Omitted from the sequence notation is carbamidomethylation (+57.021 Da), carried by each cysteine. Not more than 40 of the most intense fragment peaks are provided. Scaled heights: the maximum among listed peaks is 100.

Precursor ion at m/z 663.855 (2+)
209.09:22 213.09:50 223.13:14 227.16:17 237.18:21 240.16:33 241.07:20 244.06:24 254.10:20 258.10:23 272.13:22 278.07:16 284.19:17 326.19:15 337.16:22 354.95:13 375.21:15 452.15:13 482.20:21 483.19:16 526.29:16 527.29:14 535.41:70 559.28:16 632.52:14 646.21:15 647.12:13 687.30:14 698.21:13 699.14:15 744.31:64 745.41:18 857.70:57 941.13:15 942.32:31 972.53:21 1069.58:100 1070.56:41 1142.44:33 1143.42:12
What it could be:
1. EQPDLGQALSLR, probability 99%
PTMs: none; Elemental formula: C56H95N17O20; Intensity explained: 52%; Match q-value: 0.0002; Protein: Dimodular nonribosomal peptide synthase (dhbF, P45745); Location: 1776-1787; Organism: Bacillus subtilis; Measured neutral mass: 1325.695 Da
Annotation: 375.21 is y3; 559.28 is y5; 687.30 is y6; 744.31 is y7; 857.70 is y8; 972.53 is y9; 1069.58 is y10; 535.41 is y10++; 258.10 is b2; 526.29 is y10-H2O++; 240.16 is b2-H2O; 337.16 is b3-H2O; 452.15 is b4-H2O; 745.41 is y7 isotope; 1070.56 is y10 isotope

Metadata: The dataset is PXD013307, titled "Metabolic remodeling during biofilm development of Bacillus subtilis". Sampled organism(s): Bacillus subtilis subsp. subtilis NCIB 3610 = ATCC 6051 = DSM 10. Proteins were cut into peptides with trypsin. The fragmentation method was HCD. Fragment tolerance: 0.5 m/z.